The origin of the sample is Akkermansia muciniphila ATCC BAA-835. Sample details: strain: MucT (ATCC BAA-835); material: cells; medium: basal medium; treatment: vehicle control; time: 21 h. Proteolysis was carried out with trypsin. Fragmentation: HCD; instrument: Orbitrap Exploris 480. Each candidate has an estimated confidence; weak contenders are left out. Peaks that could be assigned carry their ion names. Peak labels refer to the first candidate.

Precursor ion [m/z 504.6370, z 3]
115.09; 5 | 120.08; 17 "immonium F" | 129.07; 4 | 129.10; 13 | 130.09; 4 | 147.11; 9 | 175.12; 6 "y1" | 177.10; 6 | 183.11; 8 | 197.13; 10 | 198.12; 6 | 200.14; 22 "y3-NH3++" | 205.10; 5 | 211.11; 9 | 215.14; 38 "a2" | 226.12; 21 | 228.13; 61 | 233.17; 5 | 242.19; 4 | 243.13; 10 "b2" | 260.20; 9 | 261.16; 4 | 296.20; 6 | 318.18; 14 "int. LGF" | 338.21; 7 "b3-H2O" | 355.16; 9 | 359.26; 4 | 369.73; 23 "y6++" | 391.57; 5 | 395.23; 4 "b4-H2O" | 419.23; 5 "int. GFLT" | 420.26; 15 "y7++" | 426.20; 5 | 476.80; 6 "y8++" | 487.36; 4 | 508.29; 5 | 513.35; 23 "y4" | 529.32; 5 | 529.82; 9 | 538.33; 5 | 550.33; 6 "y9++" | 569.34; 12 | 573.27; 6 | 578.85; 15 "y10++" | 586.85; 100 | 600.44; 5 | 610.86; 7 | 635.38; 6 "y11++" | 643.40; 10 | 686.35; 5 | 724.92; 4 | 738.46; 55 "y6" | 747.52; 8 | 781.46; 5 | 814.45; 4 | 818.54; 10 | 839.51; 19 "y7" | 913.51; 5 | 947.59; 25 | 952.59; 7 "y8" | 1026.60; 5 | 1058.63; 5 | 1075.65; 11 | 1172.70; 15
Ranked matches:
#1 EILGFLTPQPLKR	0.99
Modified residues: none | Elemental formula: C71H118N18O18 | Calculated monoisotopic mass: 1510.8871 Da | Backbone bonds with an ion: 8 of 12 | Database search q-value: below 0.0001 | Source protein: Regulatory protein GntR HTH (Amuc_1673, B2UM47) | Protein positions: 93-105 | Organism: Akkermansia muciniphila